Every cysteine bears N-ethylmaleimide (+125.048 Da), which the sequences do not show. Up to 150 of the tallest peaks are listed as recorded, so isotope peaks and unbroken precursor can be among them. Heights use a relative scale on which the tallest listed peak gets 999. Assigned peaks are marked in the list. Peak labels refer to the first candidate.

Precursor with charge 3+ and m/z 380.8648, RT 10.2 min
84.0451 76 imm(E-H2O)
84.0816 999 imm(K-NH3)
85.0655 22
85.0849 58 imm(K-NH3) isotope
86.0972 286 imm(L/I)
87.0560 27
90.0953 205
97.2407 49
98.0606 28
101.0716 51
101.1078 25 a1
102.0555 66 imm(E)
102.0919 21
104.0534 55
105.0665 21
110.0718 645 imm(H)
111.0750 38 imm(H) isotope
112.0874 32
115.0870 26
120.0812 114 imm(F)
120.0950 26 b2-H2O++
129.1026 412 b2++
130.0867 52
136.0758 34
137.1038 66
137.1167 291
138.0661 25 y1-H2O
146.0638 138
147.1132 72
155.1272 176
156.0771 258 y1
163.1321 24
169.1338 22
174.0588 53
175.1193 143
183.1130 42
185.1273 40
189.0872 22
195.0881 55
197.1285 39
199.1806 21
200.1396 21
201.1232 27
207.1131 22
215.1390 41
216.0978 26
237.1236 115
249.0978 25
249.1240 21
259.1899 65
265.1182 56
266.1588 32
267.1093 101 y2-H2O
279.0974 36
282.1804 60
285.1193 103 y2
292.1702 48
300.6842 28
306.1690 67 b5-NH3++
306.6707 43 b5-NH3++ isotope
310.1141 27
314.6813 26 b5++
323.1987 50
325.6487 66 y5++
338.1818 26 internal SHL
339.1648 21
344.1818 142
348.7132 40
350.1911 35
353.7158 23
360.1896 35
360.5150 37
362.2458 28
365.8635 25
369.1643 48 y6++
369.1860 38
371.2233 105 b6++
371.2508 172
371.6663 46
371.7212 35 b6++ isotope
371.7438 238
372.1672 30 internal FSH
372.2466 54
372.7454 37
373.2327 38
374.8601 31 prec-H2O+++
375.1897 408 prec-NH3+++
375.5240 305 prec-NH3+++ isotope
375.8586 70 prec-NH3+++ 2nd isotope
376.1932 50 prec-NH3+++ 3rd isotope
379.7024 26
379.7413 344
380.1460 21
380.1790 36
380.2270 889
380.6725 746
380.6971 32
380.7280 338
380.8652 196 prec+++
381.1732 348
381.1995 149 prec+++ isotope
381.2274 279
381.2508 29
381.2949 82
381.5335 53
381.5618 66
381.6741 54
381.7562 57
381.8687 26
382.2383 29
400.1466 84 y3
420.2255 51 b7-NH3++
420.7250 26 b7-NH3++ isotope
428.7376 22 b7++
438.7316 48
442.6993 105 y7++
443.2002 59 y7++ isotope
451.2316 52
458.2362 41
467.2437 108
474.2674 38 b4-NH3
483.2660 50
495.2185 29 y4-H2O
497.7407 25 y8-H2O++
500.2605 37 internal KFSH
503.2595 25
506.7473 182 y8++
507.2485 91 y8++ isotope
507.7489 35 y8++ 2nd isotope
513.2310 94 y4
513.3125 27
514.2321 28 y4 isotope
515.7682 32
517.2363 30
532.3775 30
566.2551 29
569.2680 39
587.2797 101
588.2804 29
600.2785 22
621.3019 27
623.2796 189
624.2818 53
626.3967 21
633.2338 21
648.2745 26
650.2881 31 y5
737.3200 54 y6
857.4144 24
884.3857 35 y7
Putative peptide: KKFSHLDEH
P(correct): 0.99
Close rivals: nothing close
Modifications: none
Monoisotopic mass: 1139.5724 Da
Precursor error: +0.2 ppm
Bonds covered: 8 of 8
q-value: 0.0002
Protein match: Large subunit GTPase 1 homolog (Ns3, Q9W590)
Location: 598-606
Precursor neutral mass: 1139.573 Da
Residues whose order the peaks leave open: none

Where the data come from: The origin of the sample is Drosophila melanogaster. Recorded for this sample: strain: S2R+; material: cells; silac mix: Hakai knockdown (heavy) vs lacZ control knockdown (light), forward. The sample was digested using trypsin. Instrument: Q Exactive Plus; fragmentation: HCD.